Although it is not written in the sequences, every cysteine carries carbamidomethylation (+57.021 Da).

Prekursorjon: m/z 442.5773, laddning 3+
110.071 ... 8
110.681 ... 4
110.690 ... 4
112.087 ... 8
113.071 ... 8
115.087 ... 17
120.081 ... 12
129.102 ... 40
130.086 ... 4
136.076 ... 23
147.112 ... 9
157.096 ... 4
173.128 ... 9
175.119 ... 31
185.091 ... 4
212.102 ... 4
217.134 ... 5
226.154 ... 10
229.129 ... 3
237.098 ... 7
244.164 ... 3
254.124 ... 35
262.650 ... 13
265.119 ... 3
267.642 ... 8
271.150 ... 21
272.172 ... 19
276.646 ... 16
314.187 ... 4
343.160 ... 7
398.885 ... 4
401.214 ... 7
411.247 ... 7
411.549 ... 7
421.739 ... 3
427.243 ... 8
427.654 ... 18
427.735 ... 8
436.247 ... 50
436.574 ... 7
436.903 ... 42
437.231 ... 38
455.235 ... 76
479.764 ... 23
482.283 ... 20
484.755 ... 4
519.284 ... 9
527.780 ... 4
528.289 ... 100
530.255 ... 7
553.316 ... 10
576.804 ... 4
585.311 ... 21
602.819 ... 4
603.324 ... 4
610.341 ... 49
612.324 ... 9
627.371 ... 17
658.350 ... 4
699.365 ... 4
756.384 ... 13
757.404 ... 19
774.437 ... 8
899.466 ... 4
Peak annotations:
imm(R-17): 112.087
imm(F): 120.081
int PS-28: 157.096
y1: 175.119
int PS: 185.091
b2-17: 254.124
b5-18^2: 267.642
b2: 271.150
y2: 272.172
b5^2: 276.646
y6^2: 314.187
y3-17: 411.247
a4: 427.243
y8-17^2: 427.735
y8^2: 436.247
precursor-18^3: 436.574
precursor-17^3: 436.903
b4: 455.235
y9^2: 479.764
y4-17: 482.283
y10-18^2: 519.284
b10^2: 527.780
y10^2: 528.289
y5-17: 553.316
y6-17: 610.341
y6: 627.371
b6: 699.365
b7: 756.384
y7-17: 757.404
y7: 774.437
Candidate peptides:
1) NRPSPFGAARPR | high
Molecular formula: C57H92N22O15
Theoretical neutral mass: 1324.7113 Da
Precursor neutral mass: 1324.710 Da
Residues the ladder does not order: N1-R2, A8-R10

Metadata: Protease used: trypsin. Mass spectrometer: Q Exactive.